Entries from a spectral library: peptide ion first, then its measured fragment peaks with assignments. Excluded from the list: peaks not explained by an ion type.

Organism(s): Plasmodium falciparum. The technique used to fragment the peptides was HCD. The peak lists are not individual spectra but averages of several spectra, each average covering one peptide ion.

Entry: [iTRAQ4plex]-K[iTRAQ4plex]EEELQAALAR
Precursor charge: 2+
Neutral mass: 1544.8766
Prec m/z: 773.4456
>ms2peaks
> x=145.109 y=140 whole tag
> x=157.108 y=69 y1-H2O
> x=158.092 y=99 y1-NH3
> x=175.119 y=913 y1
> x=229.129 y=131 y2-NH3
> x=246.156 y=200 y2
> x=342.213 y=141 y3-NH3
> x=359.240 y=107 y3
> x=430.278 y=150 y4
> x=501.314 y=221 y5
> x=523.292 y=395 b6^2+
> x=546.347 y=134 b2
> x=558.810 y=759 b7^2+
> x=594.329 y=639 b8^2+
> x=629.373 y=209 y6
> x=650.870 y=130 b9^2+
> x=675.389 y=167 b3
> x=686.388 y=79 b10^2+
> x=742.457 y=567 y7
> x=764.440 y=403 prec-H2O^2+
> x=776.438 y=81 a4
> x=804.433 y=325 b4
> x=871.499 y=376 y8
> x=889.524 y=76 a5
> x=917.516 y=234 b5
> x=982.531 y=75 y9-H2O
> x=1000.542 y=631 y9
> x=1045.576 y=273 b6
> x=1111.572 y=88 y10-H2O
> x=1116.615 y=262 b7
> x=1129.585 y=1000 y10
> x=1187.651 y=397 b8
> x=1300.738 y=129 b9
> x=1371.776 y=119 b10
Conf.: 99%

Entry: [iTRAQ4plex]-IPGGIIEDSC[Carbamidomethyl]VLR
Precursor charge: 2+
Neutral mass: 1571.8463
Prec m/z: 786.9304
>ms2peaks
> x=145.107 y=153 whole tag
> x=155.081 y=205 int PG
> x=158.092 y=33 y1-NH3
> x=175.119 y=48 y1
> x=212.103 y=248 int PGG
> x=325.186 y=65 int PGGI
> x=387.272 y=29 y3
> x=438.271 y=53 int PGGII
> x=469.289 y=32 b4
> x=547.301 y=54 y4
> x=567.313 y=70 int PGGIIE
> x=582.373 y=55 b5
> x=634.334 y=1000 y5
> x=658.337 y=191 y12^2+
> x=749.361 y=179 y6
> x=878.403 y=213 y7
> x=991.487 y=199 y8
> x=1218.614 y=38 y11
> x=1315.667 y=247 y12
Conf.: 99%

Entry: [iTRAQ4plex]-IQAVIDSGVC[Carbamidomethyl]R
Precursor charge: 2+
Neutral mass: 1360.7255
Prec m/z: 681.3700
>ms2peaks
> x=145.108 y=114 whole tag
> x=258.192 y=36 b1
> x=386.252 y=172 b2
> x=457.288 y=324 b3
> x=491.238 y=58 y4
> x=528.360 y=58 a4
> x=556.357 y=285 b4
> x=578.270 y=1000 y5
> x=669.441 y=58 b5
> x=672.854 y=54 prec-NH3^2+
> x=693.297 y=200 y6
> x=784.469 y=118 b6
> x=806.381 y=295 y7
> x=905.449 y=175 y8
> x=976.486 y=193 y9
> x=1087.518 y=39 y10-NH3
> x=1104.545 y=93 y10
Conf.: 99%